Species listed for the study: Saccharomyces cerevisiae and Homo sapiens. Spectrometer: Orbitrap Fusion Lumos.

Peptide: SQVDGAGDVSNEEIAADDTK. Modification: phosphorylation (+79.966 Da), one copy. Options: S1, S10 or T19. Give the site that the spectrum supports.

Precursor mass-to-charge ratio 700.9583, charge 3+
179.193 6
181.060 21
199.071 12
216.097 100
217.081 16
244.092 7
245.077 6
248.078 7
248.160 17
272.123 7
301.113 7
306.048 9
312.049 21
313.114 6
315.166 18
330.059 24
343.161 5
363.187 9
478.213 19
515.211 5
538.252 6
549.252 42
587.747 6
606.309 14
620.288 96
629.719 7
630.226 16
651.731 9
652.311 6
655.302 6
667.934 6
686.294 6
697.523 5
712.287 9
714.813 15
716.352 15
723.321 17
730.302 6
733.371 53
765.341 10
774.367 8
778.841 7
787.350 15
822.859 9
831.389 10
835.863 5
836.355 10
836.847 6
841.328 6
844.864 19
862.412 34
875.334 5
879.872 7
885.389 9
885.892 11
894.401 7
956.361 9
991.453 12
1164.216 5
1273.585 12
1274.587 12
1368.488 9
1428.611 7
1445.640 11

Site: S10. Peptide: SQVDGAGDVS(+79.97)NEEIAADDTK. The ion evidence from b2 at 216.097, b3 at 315.166 and y12 2+ at 686.294 matches a modified S10 and not a modification on S1. Placement on S10 fits y5 at 549.252, y6 at 620.288 and y7 at 733.371; placement on T19 does not.

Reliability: confident, 99%
Peak labels:
199.071  b2-NH3
216.097  b2
217.081  int DT
244.092  int NE
248.160  y2
272.123  int VDG
301.113  int DGAG
315.166  b3
343.161  int QVD
363.187  y3
478.213  y4
549.252  y5
620.288  y6
686.294  y12 2+
712.287  b8-H2O
716.352  y7-NH3
723.321  y14-H3PO4 2+
730.302  b8
733.371  y7
787.350  y16-H3PO4 2+
844.864  y17-H3PO4 2+
862.412  y8
894.401  y18-H3PO4 2+
991.453  y9
1273.585  y12-H3PO4
1274.587  y12-H3PO4 isotope
1368.488  b13
1445.640  y14-H3PO4